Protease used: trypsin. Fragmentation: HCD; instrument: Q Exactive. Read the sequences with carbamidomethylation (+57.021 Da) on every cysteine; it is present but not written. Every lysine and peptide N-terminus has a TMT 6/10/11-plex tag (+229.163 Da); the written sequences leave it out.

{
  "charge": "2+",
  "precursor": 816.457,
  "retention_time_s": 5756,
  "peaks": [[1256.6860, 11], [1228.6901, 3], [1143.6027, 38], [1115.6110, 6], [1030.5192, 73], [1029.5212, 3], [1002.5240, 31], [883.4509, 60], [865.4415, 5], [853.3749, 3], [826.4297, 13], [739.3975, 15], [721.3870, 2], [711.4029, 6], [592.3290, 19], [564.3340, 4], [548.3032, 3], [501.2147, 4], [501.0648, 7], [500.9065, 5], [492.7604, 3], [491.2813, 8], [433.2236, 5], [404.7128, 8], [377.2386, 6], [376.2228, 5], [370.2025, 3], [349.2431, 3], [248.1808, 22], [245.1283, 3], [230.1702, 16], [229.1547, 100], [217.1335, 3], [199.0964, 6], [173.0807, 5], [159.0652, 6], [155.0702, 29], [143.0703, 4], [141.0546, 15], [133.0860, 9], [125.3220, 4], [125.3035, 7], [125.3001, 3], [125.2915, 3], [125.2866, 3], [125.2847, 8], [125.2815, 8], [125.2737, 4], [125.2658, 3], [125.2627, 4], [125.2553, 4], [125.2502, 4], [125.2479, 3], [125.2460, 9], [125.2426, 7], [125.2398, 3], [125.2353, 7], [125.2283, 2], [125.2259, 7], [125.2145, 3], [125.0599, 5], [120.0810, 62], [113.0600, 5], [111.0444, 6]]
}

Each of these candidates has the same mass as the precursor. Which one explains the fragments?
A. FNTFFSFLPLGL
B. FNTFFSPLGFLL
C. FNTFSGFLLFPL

C, namely FNTFSGFLLFPL. Matched b and y ion counts: 4 for A, 4 for B and 11 for C.

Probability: 99%
Ion assignments: imm(F) 120.0810 | FP-CO internal 217.1335 | y2 229.1547 | intact tag 230.1702 | FP internal 245.1283 | a1 349.2431 | y3 376.2228 | b1 377.2386 | b2 491.2813 | a3 564.3340 | b3 592.3290 | a4 711.4029 | b4-H2O 721.3870 | b4 739.3975 | b5 826.4297 | b6-H2O 865.4415 | b6 883.4509 | a7 1002.5240 | b7 1030.5192 | a8 1115.6110 | b8 1143.6027 | a9 1228.6901 | b9 1256.6860